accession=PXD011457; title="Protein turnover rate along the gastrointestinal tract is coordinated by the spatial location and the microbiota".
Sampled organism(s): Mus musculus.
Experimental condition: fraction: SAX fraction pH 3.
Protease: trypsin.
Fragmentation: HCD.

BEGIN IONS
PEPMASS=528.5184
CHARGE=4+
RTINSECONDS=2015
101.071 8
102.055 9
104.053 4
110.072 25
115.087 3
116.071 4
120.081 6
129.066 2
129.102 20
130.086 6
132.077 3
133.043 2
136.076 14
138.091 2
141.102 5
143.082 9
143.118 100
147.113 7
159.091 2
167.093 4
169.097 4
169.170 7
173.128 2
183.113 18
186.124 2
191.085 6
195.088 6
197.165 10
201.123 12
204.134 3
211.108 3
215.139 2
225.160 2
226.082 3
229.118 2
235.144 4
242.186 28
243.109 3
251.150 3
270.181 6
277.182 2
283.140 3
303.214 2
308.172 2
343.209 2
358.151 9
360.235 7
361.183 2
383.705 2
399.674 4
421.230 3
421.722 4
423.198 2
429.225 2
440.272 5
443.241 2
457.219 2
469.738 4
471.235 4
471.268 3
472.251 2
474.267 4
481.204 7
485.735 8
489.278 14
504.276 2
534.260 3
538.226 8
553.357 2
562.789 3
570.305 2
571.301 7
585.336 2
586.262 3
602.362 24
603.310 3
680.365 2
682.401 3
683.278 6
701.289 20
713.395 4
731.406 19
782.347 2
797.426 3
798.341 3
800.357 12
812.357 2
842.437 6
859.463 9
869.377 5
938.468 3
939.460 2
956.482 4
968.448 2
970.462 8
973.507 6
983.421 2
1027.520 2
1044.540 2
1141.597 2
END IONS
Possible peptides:
#1 [+57.0215]-IVYGHLDDPANQEIERGK (confidence 0.65)
What each peak is: 143.12 = a1; 242.19 = a2; 110.07 = Imm-H; 602.36 = y5; 129.10 = y1-18; 731.41 = y6; 489.28 = y4; 136.08 = Imm-Y; 201.12 = internal-LD-28; 358.15 = internal-YGH; 102.06 = Imm-E; 859.46 = y7; 101.07 = Imm-Q; 970.46 = b8; 485.74 = b8^2+; 147.11 = y1; 360.24 = y3; 571.30 = y10^2+; 481.20 = internal-HLDD; 195.09 = internal-GH; 842.44 = y7-17; 973.51 = y8; 270.18 = b2; 130.09 = y1-17; 141.10 = internal-PA-28; 713.40 = y6-18; 167.09 = internal-GH-28; 956.48 = y8-17; 471.24 = internal-YGHL; 421.72 = y7-17^2+; 169.10 = internal-PA; 421.23 = y7-18^2+; 562.79 = y10-17^2+; 204.13 = y2; 283.14 = internal-PAN; 251.15 = internal-HL; 243.11 = internal-NQ; 534.26 = b9^2+; 471.27 = y4-18; 457.22 = internal-VYGH; 585.34 = y5-17; 423.20 = internal-GHLD; 229.12 = internal-LD; 1141.60 = y10; 472.25 = b4-18; 1027.52 = y9-17; 1044.54 = y9; 186.12 = y2-18; 308.17 = internal-GHL; 343.21 = y3-17